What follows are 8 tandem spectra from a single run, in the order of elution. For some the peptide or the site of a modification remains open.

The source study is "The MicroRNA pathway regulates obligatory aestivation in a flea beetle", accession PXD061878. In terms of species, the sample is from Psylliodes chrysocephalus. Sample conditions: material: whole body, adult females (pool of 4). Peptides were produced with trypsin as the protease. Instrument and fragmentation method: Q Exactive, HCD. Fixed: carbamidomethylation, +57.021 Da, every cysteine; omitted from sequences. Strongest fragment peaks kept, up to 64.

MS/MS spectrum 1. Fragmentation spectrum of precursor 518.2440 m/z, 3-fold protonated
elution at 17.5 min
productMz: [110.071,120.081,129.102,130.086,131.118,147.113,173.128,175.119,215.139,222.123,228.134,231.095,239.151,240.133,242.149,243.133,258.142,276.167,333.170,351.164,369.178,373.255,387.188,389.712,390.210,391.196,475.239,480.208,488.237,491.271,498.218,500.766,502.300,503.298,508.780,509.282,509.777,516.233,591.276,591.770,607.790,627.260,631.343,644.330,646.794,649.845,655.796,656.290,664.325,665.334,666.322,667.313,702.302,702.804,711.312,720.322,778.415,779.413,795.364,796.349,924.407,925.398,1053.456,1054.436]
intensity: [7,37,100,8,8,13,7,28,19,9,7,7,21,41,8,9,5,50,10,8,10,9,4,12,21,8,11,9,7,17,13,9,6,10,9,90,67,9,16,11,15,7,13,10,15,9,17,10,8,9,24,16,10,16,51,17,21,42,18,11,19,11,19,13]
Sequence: IQ[Deamidated]EKEEEFENTR, probability 0.95
PTMs: deamidation on Q2
Matched intensity: 33%
Backbone bonds with an ion: 10 of 11
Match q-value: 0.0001
Residues whose order the peaks leave open: F8-E9
Ions assigned: 711.312 -> y11-H2O++; 276.167 -> y2; 120.081 -> imm. F; 175.119 -> y1; 666.322 -> y5; 390.210 -> y3; 924.407 -> y7; 215.139 -> a2; 1053.456 -> y8; 795.364 -> y6; 720.322 -> y11++; 655.796 -> y10++; 591.276 -> y9++; 646.794 -> y10-H2O++; 369.178 -> internal Q[Deamidated]EK-H2O; 243.133 -> b2; 516.233 -> internal Q[Deamidated]EKE; 387.188 -> internal Q[Deamidated]EK

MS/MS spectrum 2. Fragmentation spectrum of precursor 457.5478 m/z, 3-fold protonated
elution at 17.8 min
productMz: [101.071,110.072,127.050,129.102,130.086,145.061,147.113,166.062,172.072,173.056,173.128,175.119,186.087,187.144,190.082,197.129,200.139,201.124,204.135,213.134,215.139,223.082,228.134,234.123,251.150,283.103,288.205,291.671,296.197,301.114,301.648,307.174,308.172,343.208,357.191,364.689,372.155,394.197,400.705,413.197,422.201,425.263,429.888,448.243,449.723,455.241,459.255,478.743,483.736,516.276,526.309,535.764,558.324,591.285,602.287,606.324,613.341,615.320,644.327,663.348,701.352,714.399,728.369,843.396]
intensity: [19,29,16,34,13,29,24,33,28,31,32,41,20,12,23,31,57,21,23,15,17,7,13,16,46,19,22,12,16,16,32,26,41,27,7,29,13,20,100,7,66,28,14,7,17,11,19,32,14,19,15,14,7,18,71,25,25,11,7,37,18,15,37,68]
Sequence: N[Deamidated]GQNIDDSTHIR, probability 0.90 or NGQ[Deamidated]NIDDSTHIR, probability 0.05
These differ only in where the modification sits.
PTMs: deamidation on N1
Matched intensity: 36%
Backbone bonds with an ion: 10 of 11
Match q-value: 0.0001
Residues whose order the peaks leave open: N1-G2
Ions assigned (first sequence): 843.396 -> y7; 422.201 -> y7++; 175.119 -> y1; 728.369 -> y6; 478.743 -> y8++; 173.056 -> b2; 145.061 -> a2; 364.689 -> y6++; 110.072 -> imm. H; 425.263 -> y3; 307.174 -> y5++; 613.341 -> y5; 288.205 -> y2; 101.071 -> imm. Q; 283.103 -> b3-H2O; 591.285 -> y10-NH3++; 301.114 -> b3; 526.309 -> y4; 213.134 -> y3++; 535.764 -> y9++; 413.197 -> y7-H2O++

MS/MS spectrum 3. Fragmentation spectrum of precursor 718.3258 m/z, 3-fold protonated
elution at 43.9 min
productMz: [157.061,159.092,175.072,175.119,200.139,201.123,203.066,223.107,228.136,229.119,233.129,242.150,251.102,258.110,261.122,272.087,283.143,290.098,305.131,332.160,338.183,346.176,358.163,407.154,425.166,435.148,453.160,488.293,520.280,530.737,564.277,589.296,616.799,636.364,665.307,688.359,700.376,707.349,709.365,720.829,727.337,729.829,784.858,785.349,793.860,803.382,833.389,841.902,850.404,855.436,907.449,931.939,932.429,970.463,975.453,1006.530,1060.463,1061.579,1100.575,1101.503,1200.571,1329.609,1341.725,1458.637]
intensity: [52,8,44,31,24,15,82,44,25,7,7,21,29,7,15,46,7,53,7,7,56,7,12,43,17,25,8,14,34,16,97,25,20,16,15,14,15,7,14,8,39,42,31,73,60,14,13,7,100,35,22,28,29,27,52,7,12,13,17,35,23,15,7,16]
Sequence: SDSYLQEEVMDKYPEYR as its M+1 isotope, probability 0.99
PTMs: none
Matched intensity: 70%
Backbone bonds with an ion: 14 of 16
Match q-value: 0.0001
Residues whose order the peaks leave open: S1-D2, P14-E15
Ions assigned: 850.404 -> y13++; 564.277 -> y4; 203.066 -> b2; 785.349 -> y12-NH3++; 793.860 -> y12++; 338.183 -> y2; 290.098 -> b3; 975.453 -> y15++; 272.087 -> b3-H2O; 223.107 -> internal SY-CO; 175.072 -> a2; 729.829 -> y11++; 727.337 -> y5; 1101.503 -> y8; 855.436 -> y6; 175.119 -> y1; 784.858 -> y12-H2O++; 251.102 -> internal SY; 931.939 -> y14++; 970.463 -> y7; 435.148 -> b4-H2O; 1200.571 -> y9; 242.150 -> internal LQ; 425.166 -> a4; 1329.609 -> y10; 261.122 -> internal YP; 201.123 -> internal EV-CO; 665.307 -> y10++; 358.163 -> internal EEV; 453.160 -> b4; 720.829 -> y11-H2O++; 233.129 -> internal YP-CO; 229.119 -> internal EV; 258.110 -> internal QE

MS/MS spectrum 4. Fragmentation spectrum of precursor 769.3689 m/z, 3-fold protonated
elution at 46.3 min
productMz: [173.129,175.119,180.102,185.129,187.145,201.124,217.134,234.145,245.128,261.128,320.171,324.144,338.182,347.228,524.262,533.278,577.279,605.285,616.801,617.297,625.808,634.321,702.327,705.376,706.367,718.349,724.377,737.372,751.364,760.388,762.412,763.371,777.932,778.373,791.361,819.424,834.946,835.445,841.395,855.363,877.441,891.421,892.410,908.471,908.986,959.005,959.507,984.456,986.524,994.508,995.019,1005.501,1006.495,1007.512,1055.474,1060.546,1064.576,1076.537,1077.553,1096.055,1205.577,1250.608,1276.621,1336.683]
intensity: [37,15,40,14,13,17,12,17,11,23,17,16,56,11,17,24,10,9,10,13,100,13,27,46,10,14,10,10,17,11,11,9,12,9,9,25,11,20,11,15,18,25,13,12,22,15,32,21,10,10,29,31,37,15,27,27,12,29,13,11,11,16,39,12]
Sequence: SLHWTVDTDPFEDKTPMGTK as its M+1 isotope, probability 0.99
PTMs: none
Matched intensity: 45%
Backbone bonds with an ion: 11 of 19
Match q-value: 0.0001
Residues whose order the peaks leave open: S1-L2, T5-V6, D7-D9, P16-K20
Ions assigned: 625.808 -> y11++; 338.182 -> b3; 1006.495 -> y9; 173.129 -> a2; 702.327 -> y18+++; 1055.474 -> b9; 891.421 -> y16++; 533.278 -> y5; 984.456 -> y17++; 877.441 -> y8; 524.262 -> b4; 320.171 -> b3-H2O; 201.124 -> b2; 1250.608 -> y11; 324.144 -> internal HW; 617.297 -> y6-NH3; 634.321 -> y6; 217.134 -> internal PF-CO; 245.128 -> internal PF; 762.412 -> y7; 577.279 -> y10++; 616.801 -> y11-H2O++; 724.377 -> b6; 706.367 -> b6-H2O; 791.361 -> y14++

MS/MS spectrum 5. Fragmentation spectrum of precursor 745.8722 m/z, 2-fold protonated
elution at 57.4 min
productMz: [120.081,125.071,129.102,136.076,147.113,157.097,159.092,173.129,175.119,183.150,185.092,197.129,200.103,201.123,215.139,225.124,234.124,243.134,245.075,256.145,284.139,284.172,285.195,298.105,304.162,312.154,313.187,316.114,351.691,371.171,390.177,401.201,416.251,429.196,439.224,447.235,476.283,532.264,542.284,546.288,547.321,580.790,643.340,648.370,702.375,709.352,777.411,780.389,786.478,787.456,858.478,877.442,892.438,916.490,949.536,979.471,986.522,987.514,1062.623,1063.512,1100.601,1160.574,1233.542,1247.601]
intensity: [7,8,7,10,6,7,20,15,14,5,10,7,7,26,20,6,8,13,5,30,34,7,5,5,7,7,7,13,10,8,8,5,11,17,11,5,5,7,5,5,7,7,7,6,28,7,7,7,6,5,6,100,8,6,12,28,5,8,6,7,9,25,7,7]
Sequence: ELSPWPAYIEER as its M+1 isotope, probability 0.99
PTMs: none
Matched intensity: 39%
Backbone bonds with an ion: 9 of 11
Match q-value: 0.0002
Residues whose order the peaks leave open: E1-L2, I9-E10
Ions assigned: 877.442 -> y7; 1160.574 -> y9; 215.139 -> a2; 159.092 -> imm. W; 175.119 -> y1; 243.134 -> b2; 439.224 -> y7++; 136.076 -> imm. Y; 371.171 -> internal SPW; 1063.512 -> y8; 304.162 -> y2; 312.154 -> b3-H2O; 780.389 -> y6; 1247.601 -> y10; 709.352 -> y5; 580.790 -> y9++; 532.264 -> y8++; 225.124 -> b2-H2O; 546.288 -> y4

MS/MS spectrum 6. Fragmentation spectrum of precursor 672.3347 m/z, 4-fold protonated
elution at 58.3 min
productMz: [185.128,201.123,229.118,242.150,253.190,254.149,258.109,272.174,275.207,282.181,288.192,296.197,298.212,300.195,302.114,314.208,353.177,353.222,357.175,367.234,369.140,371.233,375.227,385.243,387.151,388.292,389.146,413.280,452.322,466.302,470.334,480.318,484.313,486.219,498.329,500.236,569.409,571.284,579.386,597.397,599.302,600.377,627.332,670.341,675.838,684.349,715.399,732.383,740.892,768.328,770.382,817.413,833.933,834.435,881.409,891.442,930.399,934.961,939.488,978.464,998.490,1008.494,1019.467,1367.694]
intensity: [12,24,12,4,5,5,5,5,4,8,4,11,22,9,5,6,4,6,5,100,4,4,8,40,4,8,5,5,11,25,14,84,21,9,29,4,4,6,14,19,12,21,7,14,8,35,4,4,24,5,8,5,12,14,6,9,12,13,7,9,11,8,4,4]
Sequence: VEEQLAFSDWINSNLSHDPDLKK as its M+1 isotope, probability 0.99
PTMs: none
Matched intensity: 34%
Backbone bonds with an ion: 15 of 22
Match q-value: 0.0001
Residues whose order the peaks leave open: V1-E2, E3-Q4, S13-L15, S16-H17, P19-D20
Ions assigned: 684.349 -> y12++; 740.892 -> y13++; 201.123 -> a2; 600.377 -> y5; 670.341 -> b6; 834.435 -> y14++ M+1; 934.961 -> y16++; 229.118 -> b2; 599.302 -> b5; 833.933 -> y14++; 486.219 -> b4; 891.442 -> y15++; 388.292 -> y3; 1008.494 -> y17++; 675.838 -> y12-NH3++; 627.332 -> y11++; 939.488 -> y8; 817.413 -> b7; 389.146 -> internal SDW; 369.140 -> internal EEQ-H2O; 715.399 -> y6; 1019.467 -> b9; 275.207 -> y2; 500.236 -> internal EEQL; 1367.694 -> y12; 732.383 -> y13-NH3++; 387.151 -> internal EEQ

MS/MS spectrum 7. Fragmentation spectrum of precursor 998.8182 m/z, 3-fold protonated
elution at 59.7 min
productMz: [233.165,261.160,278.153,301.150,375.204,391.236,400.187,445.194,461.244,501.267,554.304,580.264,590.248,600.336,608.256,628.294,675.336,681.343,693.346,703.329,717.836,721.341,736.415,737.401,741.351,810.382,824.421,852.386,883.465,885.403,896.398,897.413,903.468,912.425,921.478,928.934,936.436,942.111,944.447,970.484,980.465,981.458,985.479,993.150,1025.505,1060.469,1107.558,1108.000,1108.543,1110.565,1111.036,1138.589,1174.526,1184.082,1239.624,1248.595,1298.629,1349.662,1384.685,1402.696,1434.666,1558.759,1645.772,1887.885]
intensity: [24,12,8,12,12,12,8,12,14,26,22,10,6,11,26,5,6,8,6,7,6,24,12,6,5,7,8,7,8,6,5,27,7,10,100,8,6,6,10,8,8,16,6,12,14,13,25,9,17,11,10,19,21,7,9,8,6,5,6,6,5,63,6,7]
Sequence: GINDVEFHLITYGGENQWPSHVTVN[Ammonia-loss]GK, probability 0.70
Ions assigned: 921.478 -> y9; 501.267 -> y5; 1107.558 -> y10; 1138.589 -> b10; 1025.505 -> b9; 461.244 -> y9++; 301.150 -> y3; 993.150 -> parent-NH3+++; 600.336 -> y6; 944.447 -> b17++; 912.425 -> b8; 1239.624 -> b11; 824.421 -> y8; 928.934 -> y17++; 1248.595 -> y22++; 400.187 -> b4; 903.468 -> y9-H2O; 1887.885 -> b17; 1184.082 -> y21++; 737.401 -> y7; 985.479 -> y18++; 675.336 -> y12++; 693.346 -> b12-NH3++; 942.111 -> y25+++; 1384.685 -> b12-H2O; 1645.772 -> b15; 1402.696 -> b12; 628.294 -> b6; 1349.662 -> y12

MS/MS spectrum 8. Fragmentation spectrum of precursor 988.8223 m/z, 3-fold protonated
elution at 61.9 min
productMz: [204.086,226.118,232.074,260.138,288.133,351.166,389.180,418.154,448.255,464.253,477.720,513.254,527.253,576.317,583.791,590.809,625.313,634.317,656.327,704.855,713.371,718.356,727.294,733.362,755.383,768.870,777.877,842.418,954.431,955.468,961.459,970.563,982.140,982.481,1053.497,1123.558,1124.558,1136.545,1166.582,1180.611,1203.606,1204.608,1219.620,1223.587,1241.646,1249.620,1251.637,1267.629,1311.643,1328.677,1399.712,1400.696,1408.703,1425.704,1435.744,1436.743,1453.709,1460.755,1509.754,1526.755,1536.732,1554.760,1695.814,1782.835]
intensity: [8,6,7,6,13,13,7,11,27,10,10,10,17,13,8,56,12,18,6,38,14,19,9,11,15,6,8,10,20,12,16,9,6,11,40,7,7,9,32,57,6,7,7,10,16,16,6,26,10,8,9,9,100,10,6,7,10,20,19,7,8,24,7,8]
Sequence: GEGDRPDNLVITWTPMPQIEHGAPGFK as its M+2 isotope, probability 0.99
PTMs: none
Matched intensity: 76%
Backbone bonds with an ion: 13 of 26
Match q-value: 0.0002
Residues whose order the peaks leave open: G1-D7, N8-L9, P17-I19, G22-A23, P24-K27
Ions assigned: 1408.703 -> y13; 1180.611 -> y11; 590.809 -> y11++; 1053.497 -> b10; 704.855 -> y13++; 1166.582 -> b11; 448.255 -> y4; 1267.629 -> b12; 1554.760 -> b14; 954.431 -> b9; 1509.754 -> y14; 718.356 -> b13-H2O++; 634.317 -> b12++; 527.253 -> b10++; 1249.620 -> b12-H2O; 755.383 -> y14++; 713.371 -> y7; 288.133 -> internal TW; 576.317 -> y6; 955.468 -> y17++; 625.313 -> b12-H2O++; 982.481 -> parent-NH3+++; 1453.709 -> b13; 1425.704 -> a13; 842.418 -> y8; 477.720 -> b9++; 1311.643 -> y12; 727.294 -> b7; 777.877 -> b14++; 1536.732 -> b14-H2O; 1782.835 -> b16; 583.791 -> b11++; 1526.755 -> a14; 389.180 -> internal TWT; 1695.814 -> y15; 226.118 -> internal PQ; 260.138 -> internal TW-CO; 768.870 -> b14-H2O++; 656.327 -> y12++; 982.140 -> parent-H2O+++